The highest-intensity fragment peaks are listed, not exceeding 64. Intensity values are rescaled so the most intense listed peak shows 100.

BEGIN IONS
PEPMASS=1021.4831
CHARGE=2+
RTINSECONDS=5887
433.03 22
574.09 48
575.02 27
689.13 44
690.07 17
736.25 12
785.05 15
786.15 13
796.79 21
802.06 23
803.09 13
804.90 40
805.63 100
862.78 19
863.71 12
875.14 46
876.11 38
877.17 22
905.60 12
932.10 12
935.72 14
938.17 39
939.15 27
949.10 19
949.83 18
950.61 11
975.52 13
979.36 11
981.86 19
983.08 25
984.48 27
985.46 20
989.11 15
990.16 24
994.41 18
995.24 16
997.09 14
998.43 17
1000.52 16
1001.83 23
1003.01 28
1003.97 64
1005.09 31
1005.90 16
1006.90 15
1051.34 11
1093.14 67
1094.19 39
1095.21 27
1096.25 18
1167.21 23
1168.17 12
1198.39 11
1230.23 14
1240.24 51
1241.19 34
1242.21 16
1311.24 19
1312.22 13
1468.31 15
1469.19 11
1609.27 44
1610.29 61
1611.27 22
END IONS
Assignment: FGIDPSNAFAFWDWVGGR (prob. 0.90)
PTMs: none
Calculated monoisotopic mass: 2040.9482 Da
Intensity explained: 44%
Neutral mass: 2040.952 Da
Order not fixed by the main ion series: F1-I3, P5-N7, A10-F11, W14-R18
Explained peaks: 433.03 b4 | 574.09 y5 | 689.13 y6 | 690.07 y6 isotope | 785.05 b8-NH3 | 802.06 b8 | 803.09 b8 isotope | 805.63 y14^2 | 862.78 y15^2 | 875.14 y7 | 932.10 b9-NH3 | 949.10 b9 | 1093.14 y9 | 1094.19 y9 isotope | 1167.21 b11 | 1168.17 b11 isotope | 1240.24 y10 | 1241.19 y10 isotope | 1311.24 y11 | 1312.22 y11 isotope | 1468.31 b13 | 1469.19 b13 isotope | 1609.27 y14

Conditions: Enzyme: trypsin. The fragmentation method was CID. Fragment masses are of low resolution, good to about 0.5 m/z.